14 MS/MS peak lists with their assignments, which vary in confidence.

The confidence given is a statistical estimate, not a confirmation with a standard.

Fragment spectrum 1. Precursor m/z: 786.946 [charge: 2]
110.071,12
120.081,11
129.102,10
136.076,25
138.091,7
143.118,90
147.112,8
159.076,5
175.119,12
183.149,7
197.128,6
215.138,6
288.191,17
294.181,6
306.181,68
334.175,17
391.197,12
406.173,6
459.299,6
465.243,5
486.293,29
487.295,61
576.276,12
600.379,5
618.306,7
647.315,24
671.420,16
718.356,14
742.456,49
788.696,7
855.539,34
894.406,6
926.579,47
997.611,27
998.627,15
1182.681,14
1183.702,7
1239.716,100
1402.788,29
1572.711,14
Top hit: (+57.02)-IYGGQAAIAGNIIVR [moderate, 70%]
Identified fragments:
110.071,12 unknown
120.081,11 unknown
129.102,10 unknown
136.076,25 Y immonium
138.091,7 unknown
143.118,90 a1
147.112,8 unknown
159.076,5 unknown
175.119,12 y1
183.149,7 unknown
197.128,6 unknown
215.138,6 unknown
288.191,17 unknown
294.181,6 unknown
306.181,68 a2
334.175,17 b2
391.197,12 b3
406.173,6 internal-YGGQ
459.299,6 unknown
465.243,5 unknown
486.293,29 unknown
487.295,61 unknown
576.276,12 b5
600.379,5 unknown
618.306,7 unknown
647.315,24 b6
671.420,16 y6
718.356,14 b7
742.456,49 y7
788.696,7 unknown
855.539,34 y8
894.406,6 unknown
926.579,47 y9
997.611,27 y10
998.627,15 unknown
1182.681,14 unknown
1183.702,7 unknown
1239.716,100 y13
1402.788,29 y14
1572.711,14 unknown

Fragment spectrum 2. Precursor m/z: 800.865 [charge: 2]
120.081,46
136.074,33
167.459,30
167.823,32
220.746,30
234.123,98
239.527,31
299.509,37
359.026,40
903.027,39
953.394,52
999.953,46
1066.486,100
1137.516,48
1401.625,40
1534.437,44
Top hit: NFTTALD(+57.02)EGQEYR [very weak, 15%]; alternatively NFTTALDE(+57.02)GQEYR [very weak, 10%]; alternatively NFTTALDEGQE(+57.02)YR [very weak, 10%]
The site of the modification is ambiguous.
Identified fragments (top candidate):
120.081,46 F immonium
136.074,33 Y immonium
167.459,30 unknown
167.823,32 unknown
220.746,30 unknown
234.123,98 a2
239.527,31 unknown
299.509,37 unknown
359.026,40 unknown
903.027,39 unknown
953.394,52 y7
999.953,46 unknown
1066.486,100 y8
1137.516,48 y9
1401.625,40 unknown
1534.437,44 unknown

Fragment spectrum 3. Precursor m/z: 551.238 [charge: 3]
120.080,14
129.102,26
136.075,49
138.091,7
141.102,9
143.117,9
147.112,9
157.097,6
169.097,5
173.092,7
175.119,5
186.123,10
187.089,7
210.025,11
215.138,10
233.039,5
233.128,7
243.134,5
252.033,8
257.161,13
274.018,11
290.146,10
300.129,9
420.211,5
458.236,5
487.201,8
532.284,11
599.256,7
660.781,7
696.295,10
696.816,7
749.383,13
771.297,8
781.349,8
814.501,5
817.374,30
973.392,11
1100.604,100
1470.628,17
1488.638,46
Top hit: YPATM(+15.99)VTTGDH(+57.02)DDR [weak, 40%]; alternatively YPATM(+15.99)VTTGDHD(+57.02)DR [very weak, 30%]
The site of the modification is ambiguous.
Identified fragments (top candidate):
120.080,14 unknown
129.102,26 unknown
136.075,49 Y immonium
138.091,7 unknown
141.102,9 unknown
143.117,9 unknown
147.112,9 unknown
157.097,6 unknown
169.097,5 unknown
173.092,7 unknown
175.119,5 y1
186.123,10 unknown
187.089,7 unknown
210.025,11 unknown
215.138,10 unknown
233.039,5 unknown
233.128,7 a2
243.134,5 unknown
252.033,8 unknown
257.161,13 unknown
274.018,11 unknown
290.146,10 y2
300.129,9 y4^2+
420.211,5 unknown
458.236,5 unknown
487.201,8 y8^2+
532.284,11 unknown
599.256,7 y4
660.781,7 y11^2+
696.295,10 y12^2+
696.816,7 unknown
749.383,13 unknown
771.297,8 y6
781.349,8 unknown
814.501,5 unknown
817.374,30 unknown
973.392,11 y8
1100.604,100 unknown
1470.628,17 y13-H2O
1488.638,46 y13

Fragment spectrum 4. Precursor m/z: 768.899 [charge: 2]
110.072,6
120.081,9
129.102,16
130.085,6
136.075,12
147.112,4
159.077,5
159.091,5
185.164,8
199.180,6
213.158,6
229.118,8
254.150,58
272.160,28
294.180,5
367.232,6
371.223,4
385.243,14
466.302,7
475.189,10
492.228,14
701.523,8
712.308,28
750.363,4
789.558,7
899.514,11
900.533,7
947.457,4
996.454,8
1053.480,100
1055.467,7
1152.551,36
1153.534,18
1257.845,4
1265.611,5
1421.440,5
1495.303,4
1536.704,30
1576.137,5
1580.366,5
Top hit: GTILVGGNIGYTS(+27.99)EK [weak, 60%]; alternatively GTILVGGNIGYT(+27.99)SEK [very weak, 30%]
The site of the modification is ambiguous.
Identified fragments (top candidate):
110.072,6 unknown
120.081,9 unknown
129.102,16 y1-H2O
130.085,6 y1-NH3
136.075,12 Y immonium
147.112,4 y1
159.077,5 b2
159.091,5 unknown
185.164,8 internal-LV-CO
199.180,6 unknown
213.158,6 internal-LV
229.118,8 unknown
254.150,58 b3-H2O
272.160,28 b3
294.180,5 unknown
367.232,6 b4-H2O
371.223,4 unknown
385.243,14 b4
466.302,7 b5-H2O
475.189,10 unknown
492.228,14 y4
701.523,8 unknown
712.308,28 y6
750.363,4 unknown
789.558,7 unknown
899.514,11 unknown
900.533,7 unknown
947.457,4 unknown
996.454,8 y9
1053.480,100 y10
1055.467,7 unknown
1152.551,36 y11
1153.534,18 unknown
1257.845,4 unknown
1265.611,5 unknown
1421.440,5 unknown
1495.303,4 unknown
1536.704,30 unknown
1576.137,5 unknown
1580.366,5 unknown

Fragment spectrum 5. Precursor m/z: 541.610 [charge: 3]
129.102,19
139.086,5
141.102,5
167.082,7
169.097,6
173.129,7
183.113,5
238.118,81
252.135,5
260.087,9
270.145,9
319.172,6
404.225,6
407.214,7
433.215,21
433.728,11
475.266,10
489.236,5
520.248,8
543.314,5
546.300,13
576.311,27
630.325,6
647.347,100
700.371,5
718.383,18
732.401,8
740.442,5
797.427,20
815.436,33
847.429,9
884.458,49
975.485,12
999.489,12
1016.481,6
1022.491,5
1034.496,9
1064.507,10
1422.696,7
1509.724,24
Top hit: ISD(+57.02)FKQDGVTAQTR [weak, 55%]; alternatively (+57.02)-ISDFKQDGVTAQTR [very weak, 10%]; alternatively ISDFK(+57.02)QDGVTAQTR [very weak, 5%]
The site of the modification is ambiguous.
Identified fragments (top candidate):
129.102,19 unknown
139.086,5 unknown
141.102,5 unknown
167.082,7 unknown
169.097,6 unknown
173.129,7 a2
183.113,5 b2-H2O
238.118,81 unknown
252.135,5 unknown
260.087,9 unknown
270.145,9 unknown
319.172,6 unknown
404.225,6 y3
407.214,7 unknown
433.215,21 unknown
433.728,11 unknown
475.266,10 y4
489.236,5 unknown
520.248,8 unknown
543.314,5 unknown
546.300,13 unknown
576.311,27 y5
630.325,6 b5-H2O
647.347,100 unknown
700.371,5 unknown
718.383,18 unknown
732.401,8 y7
740.442,5 unknown
797.427,20 unknown
815.436,33 unknown
847.429,9 y8
884.458,49 unknown
975.485,12 y9
999.489,12 unknown
1016.481,6 unknown
1022.491,5 unknown
1034.496,9 unknown
1064.507,10 unknown
1422.696,7 y12
1509.724,24 y13

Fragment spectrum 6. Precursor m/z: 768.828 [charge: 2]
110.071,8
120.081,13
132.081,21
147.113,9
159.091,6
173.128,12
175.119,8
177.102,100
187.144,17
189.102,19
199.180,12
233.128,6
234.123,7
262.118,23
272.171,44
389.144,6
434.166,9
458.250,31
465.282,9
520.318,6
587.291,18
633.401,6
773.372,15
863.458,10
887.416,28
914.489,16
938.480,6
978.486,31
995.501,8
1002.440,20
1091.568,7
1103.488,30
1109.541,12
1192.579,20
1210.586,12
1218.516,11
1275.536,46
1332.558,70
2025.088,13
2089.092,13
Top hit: (+57.02)-FGGDTDNWEWPR [strong, 85%]
Identified fragments:
110.071,8 unknown
120.081,13 F immonium
132.081,21 unknown
147.113,9 unknown
159.091,6 W immonium
173.128,12 unknown
175.119,8 y1
177.102,100 a1
187.144,17 unknown
189.102,19 unknown
199.180,12 unknown
233.128,6 unknown
234.123,7 a2
262.118,23 b2
272.171,44 y2
389.144,6 unknown
434.166,9 b4
458.250,31 y3
465.282,9 unknown
520.318,6 unknown
587.291,18 y4
633.401,6 unknown
773.372,15 y5
863.458,10 unknown
887.416,28 y6
914.489,16 unknown
938.480,6 unknown
978.486,31 unknown
995.501,8 unknown
1002.440,20 y7
1091.568,7 unknown
1103.488,30 y8
1109.541,12 unknown
1192.579,20 unknown
1210.586,12 unknown
1218.516,11 y9
1275.536,46 y10
1332.558,70 y11
2025.088,13 unknown
2089.092,13 unknown

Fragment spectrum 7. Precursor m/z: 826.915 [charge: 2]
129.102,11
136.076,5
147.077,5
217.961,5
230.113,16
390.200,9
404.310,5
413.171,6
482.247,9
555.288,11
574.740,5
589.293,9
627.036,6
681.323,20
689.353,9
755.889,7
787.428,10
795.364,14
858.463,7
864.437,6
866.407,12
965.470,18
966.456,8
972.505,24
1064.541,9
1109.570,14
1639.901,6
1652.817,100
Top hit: (+27.99)-LSSDLHNAVVAQNEK [weak, 50%]; alternatively LS(+27.99)SDLHNAVVAQNEK [very weak, 15%]; alternatively LSS(+27.99)DLHNAVVAQNEK [very weak, 15%]
The site of the modification is ambiguous.
Identified fragments (top candidate):
129.102,11 y1-H2O
136.076,5 unknown
147.077,5 unknown
217.961,5 unknown
230.113,16 unknown
390.200,9 y3
404.310,5 unknown
413.171,6 b4-H2O
482.247,9 unknown
555.288,11 y10^2+
574.740,5 unknown
589.293,9 y5
627.036,6 unknown
681.323,20 b6
689.353,9 b13^2+
755.889,7 unknown
787.428,10 y7
795.364,14 b7
858.463,7 y8
864.437,6 unknown
866.407,12 b8
965.470,18 b9
966.456,8 unknown
972.505,24 y9
1064.541,9 b10
1109.570,14 y10
1639.901,6 unknown
1652.817,100 precursor

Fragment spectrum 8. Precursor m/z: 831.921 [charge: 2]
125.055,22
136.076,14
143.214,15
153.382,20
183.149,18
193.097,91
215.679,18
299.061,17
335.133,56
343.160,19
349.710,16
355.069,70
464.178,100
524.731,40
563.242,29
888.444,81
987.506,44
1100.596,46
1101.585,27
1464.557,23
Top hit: (+57.02)-YNEVLVGQNEELAK [very weak, 35%]
Identified fragments:
125.055,22 unknown
136.076,14 Y immonium
143.214,15 unknown
153.382,20 unknown
183.149,18 unknown
193.097,91 a1
215.679,18 unknown
299.061,17 unknown
335.133,56 b2
343.160,19 internal-NEV
349.710,16 unknown
355.069,70 unknown
464.178,100 b3
524.731,40 unknown
563.242,29 b4
888.444,81 y8
987.506,44 y9
1100.596,46 y10
1101.585,27 unknown
1464.557,23 unknown

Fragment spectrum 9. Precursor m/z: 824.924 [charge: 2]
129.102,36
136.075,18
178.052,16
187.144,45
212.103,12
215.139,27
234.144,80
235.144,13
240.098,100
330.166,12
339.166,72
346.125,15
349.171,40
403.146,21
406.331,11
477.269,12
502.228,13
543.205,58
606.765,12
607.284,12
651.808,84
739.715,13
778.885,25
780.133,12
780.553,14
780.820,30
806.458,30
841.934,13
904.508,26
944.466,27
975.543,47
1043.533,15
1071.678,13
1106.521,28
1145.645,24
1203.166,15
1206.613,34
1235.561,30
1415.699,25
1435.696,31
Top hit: (+27.99)-STEGTGIANLTVKDSK [weak, 55%]; alternatively S(+27.99)TEGTGIANLTVKDSK [very weak, 25%]; alternatively ST(+27.99)EGTGIANLTVKDSK [very weak, 10%]
The site of the modification is ambiguous.
Identified fragments (top candidate):
129.102,36 y1-H2O
136.075,18 unknown
178.052,16 unknown
187.144,45 unknown
212.103,12 unknown
215.139,27 unknown
234.144,80 y2
235.144,13 unknown
240.098,100 unknown
330.166,12 unknown
339.166,72 unknown
346.125,15 b3
349.171,40 y3
403.146,21 b4
406.331,11 unknown
477.269,12 y4
502.228,13 unknown
543.205,58 b6-H2O
606.765,12 unknown
607.284,12 unknown
651.808,84 unknown
739.715,13 unknown
778.885,25 unknown
780.133,12 unknown
780.553,14 unknown
780.820,30 unknown
806.458,30 unknown
841.934,13 unknown
904.508,26 y8
944.466,27 unknown
975.543,47 y9
1043.533,15 unknown
1071.678,13 unknown
1106.521,28 unknown
1145.645,24 y11
1203.166,15 unknown
1206.613,34 unknown
1235.561,30 unknown
1415.699,25 b14
1435.696,31 unknown

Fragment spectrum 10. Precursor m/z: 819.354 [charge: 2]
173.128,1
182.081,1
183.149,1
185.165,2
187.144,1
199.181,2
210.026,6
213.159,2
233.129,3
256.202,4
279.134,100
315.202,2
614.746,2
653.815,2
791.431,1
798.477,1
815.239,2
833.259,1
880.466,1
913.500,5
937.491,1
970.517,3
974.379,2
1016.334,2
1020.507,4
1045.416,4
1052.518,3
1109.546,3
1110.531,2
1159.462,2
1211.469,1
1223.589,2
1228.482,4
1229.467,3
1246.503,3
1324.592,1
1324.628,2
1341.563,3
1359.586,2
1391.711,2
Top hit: NFSNASYIDM(+15.99)SIPY [very weak, 30%]
Identified fragments:
173.128,1 unknown
182.081,1 y1
183.149,1 unknown
185.165,2 unknown
187.144,1 unknown
199.181,2 unknown
210.026,6 unknown
213.159,2 unknown
233.129,3 unknown
256.202,4 unknown
279.134,100 y2
315.202,2 unknown
614.746,2 unknown
653.815,2 unknown
791.431,1 unknown
798.477,1 unknown
815.239,2 unknown
833.259,1 unknown
880.466,1 unknown
913.500,5 unknown
937.491,1 unknown
970.517,3 unknown
974.379,2 unknown
1016.334,2 unknown
1020.507,4 unknown
1045.416,4 unknown
1052.518,3 unknown
1109.546,3 unknown
1110.531,2 unknown
1159.462,2 b10
1211.469,1 unknown
1223.589,2 unknown
1228.482,4 b11-H2O
1229.467,3 b11-NH3
1246.503,3 b11
1324.592,1 unknown
1324.628,2 unknown
1341.563,3 unknown
1359.586,2 b12
1391.711,2 unknown

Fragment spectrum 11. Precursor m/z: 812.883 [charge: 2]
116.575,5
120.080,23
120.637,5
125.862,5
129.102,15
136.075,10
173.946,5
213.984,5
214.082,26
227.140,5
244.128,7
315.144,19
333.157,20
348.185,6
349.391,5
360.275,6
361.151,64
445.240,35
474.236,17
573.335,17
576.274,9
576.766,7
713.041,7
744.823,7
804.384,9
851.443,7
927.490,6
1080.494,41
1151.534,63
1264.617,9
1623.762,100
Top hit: (+27.99)-QGFIAGGDYDKPNSK [strong, 90%]
Identified fragments:
116.575,5 unknown
120.080,23 F immonium
120.637,5 unknown
125.862,5 unknown
129.102,15 y1-H2O
136.075,10 Y immonium
173.946,5 unknown
213.984,5 unknown
214.082,26 b2
227.140,5 unknown
244.128,7 internal-DK
315.144,19 unknown
333.157,20 a3
348.185,6 y3
349.391,5 unknown
360.275,6 unknown
361.151,64 b3
445.240,35 y4
474.236,17 b4
573.335,17 y5
576.274,9 y11^2+
576.766,7 unknown
713.041,7 unknown
744.823,7 unknown
804.384,9 unknown
851.443,7 unknown
927.490,6 unknown
1080.494,41 y10
1151.534,63 y11
1264.617,9 y12
1623.762,100 unknown

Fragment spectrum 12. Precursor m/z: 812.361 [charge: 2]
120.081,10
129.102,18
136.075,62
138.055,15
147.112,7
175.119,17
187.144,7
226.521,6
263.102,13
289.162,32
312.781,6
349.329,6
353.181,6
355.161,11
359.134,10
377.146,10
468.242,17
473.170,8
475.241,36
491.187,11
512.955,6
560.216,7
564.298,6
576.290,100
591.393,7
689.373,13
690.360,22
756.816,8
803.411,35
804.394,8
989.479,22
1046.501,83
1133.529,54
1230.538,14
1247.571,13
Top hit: (+27.99)-AYNNSGGENITWNR [strong, 85%]
Identified fragments:
120.081,10 unknown
129.102,18 unknown
136.075,62 Y immonium
138.055,15 unknown
147.112,7 unknown
175.119,17 y1
187.144,7 unknown
226.521,6 unknown
263.102,13 b2
289.162,32 y2
312.781,6 unknown
349.329,6 unknown
353.181,6 unknown
355.161,11 unknown
359.134,10 b3-H2O
377.146,10 b3
468.242,17 unknown
473.170,8 unknown
475.241,36 y3
491.187,11 b4
512.955,6 unknown
560.216,7 b5-H2O
564.298,6 unknown
576.290,100 y4
591.393,7 unknown
689.373,13 y5
690.360,22 unknown
756.816,8 unknown
803.411,35 y6
804.394,8 unknown
989.479,22 y8
1046.501,83 y9
1133.529,54 y10
1230.538,14 y11-NH3
1247.571,13 y11

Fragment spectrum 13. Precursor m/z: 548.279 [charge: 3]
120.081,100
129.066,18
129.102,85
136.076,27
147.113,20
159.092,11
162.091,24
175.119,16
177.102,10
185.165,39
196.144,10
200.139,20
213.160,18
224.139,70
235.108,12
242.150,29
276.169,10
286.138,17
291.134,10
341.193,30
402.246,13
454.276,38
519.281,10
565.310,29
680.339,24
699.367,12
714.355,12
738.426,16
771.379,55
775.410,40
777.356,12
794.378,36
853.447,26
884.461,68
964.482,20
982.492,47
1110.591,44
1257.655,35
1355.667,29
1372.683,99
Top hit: SKEWIGFNDYNLR via the M+1 peak [strong, 85%]
Identified fragments:
120.081,100 F immonium
129.066,18 unknown
129.102,85 unknown
136.076,27 Y immonium
147.113,20 unknown
159.092,11 W immonium
162.091,24 unknown
175.119,16 y1
177.102,10 unknown
185.165,39 unknown
196.144,10 unknown
200.139,20 unknown
213.160,18 unknown
224.139,70 unknown
235.108,12 unknown
242.150,29 unknown
276.169,10 unknown
286.138,17 unknown
291.134,10 unknown
341.193,30 unknown
402.246,13 y3
454.276,38 unknown
519.281,10 unknown
565.310,29 y4
680.339,24 y5
699.367,12 unknown
714.355,12 unknown
738.426,16 unknown
771.379,55 unknown
775.410,40 unknown
777.356,12 y6-NH3
794.378,36 y6
853.447,26 unknown
884.461,68 unknown
964.482,20 unknown
982.492,47 unknown
1110.591,44 unknown
1257.655,35 unknown
1355.667,29 unknown
1372.683,99 unknown

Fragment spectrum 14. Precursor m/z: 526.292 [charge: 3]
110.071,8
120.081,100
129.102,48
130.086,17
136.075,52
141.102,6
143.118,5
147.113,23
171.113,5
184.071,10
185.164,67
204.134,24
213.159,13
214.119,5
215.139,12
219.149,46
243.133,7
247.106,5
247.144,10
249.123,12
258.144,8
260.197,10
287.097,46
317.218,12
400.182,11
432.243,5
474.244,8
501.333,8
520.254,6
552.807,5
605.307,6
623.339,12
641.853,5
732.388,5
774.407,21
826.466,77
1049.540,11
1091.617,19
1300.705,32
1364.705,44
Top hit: LVGTDSKM(+15.99)D(+57.02)IALLK [very weak, 25%]; alternatively LVGTDSK(+57.02)M(+15.99)DIALLK [very weak, 5%]
The site of the modification is ambiguous.
Identified fragments (top candidate):
110.071,8 unknown
120.081,100 unknown
129.102,48 y1-H2O
130.086,17 y1-NH3
136.075,52 unknown
141.102,6 unknown
143.118,5 unknown
147.113,23 y1
171.113,5 unknown
184.071,10 unknown
185.164,67 a2
204.134,24 unknown
213.159,13 b2
214.119,5 unknown
215.139,12 unknown
219.149,46 unknown
243.133,7 unknown
247.106,5 unknown
247.144,10 unknown
249.123,12 unknown
258.144,8 internal-VGT
260.197,10 y2
287.097,46 unknown
317.218,12 unknown
400.182,11 unknown
432.243,5 unknown
474.244,8 unknown
501.333,8 unknown
520.254,6 unknown
552.807,5 unknown
605.307,6 unknown
623.339,12 unknown
641.853,5 unknown
732.388,5 y13^2+
774.407,21 unknown
826.466,77 unknown
1049.540,11 unknown
1091.617,19 y9
1300.705,32 y12-CH4SO
1364.705,44 y12

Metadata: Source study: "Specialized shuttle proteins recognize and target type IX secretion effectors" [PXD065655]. In terms of species, the sample is from Flavobacterium johnsoniae. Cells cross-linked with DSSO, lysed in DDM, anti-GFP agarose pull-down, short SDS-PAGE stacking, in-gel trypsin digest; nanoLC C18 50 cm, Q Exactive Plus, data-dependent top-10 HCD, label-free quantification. The peptides come from proteins digested with trypsin. The instrument used was Q Exactive Plus. These are deconvoluted peaks, so an ion of higher charge, the precursor included, can appear at its 1+ m/z.